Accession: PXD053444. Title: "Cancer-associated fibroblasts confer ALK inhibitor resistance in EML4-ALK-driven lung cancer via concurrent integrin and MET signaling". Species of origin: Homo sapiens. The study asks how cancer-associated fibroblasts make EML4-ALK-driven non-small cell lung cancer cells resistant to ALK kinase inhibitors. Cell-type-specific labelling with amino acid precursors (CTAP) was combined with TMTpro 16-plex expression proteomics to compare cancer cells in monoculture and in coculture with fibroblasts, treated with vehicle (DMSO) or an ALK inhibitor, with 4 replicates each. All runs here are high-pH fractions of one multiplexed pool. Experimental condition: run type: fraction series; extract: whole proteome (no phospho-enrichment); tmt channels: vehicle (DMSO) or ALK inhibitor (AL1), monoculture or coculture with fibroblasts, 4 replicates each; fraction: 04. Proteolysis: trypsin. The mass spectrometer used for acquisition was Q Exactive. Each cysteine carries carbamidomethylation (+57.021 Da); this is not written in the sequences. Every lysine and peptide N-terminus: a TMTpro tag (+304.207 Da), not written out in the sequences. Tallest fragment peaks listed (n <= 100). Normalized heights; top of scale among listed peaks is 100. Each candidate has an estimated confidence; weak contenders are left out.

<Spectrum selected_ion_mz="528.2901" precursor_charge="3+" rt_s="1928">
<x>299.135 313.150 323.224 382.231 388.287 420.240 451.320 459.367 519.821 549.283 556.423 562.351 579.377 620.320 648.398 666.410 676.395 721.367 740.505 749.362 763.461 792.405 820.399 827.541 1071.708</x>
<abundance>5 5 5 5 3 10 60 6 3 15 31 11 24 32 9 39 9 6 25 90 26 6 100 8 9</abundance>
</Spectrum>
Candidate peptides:
1. DEAEAPSQK - very strong, 99%
Modified residues: only the fixed ones
Molecular formula: C55[13C]14H113N13[15N]4O24
Intensity explained: 81%
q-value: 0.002
Species: Homo sapiens
Neutral mass: 1581.848 Da
Peak annotations: [(820.399, "b5"), (749.362, "b4"), (451.320, "y1"), (666.410, "y3"), (620.320, "b3"), (763.461, "y4"), (579.377, "y2"), (549.283, "b2"), (562.351, "y2-NH3"), (420.240, "b1"), (648.398, "y3-H2O"), (792.405, "a5"), (721.367, "a4"), (313.150, "internal-PSQ"), (382.231, "y4 2+")]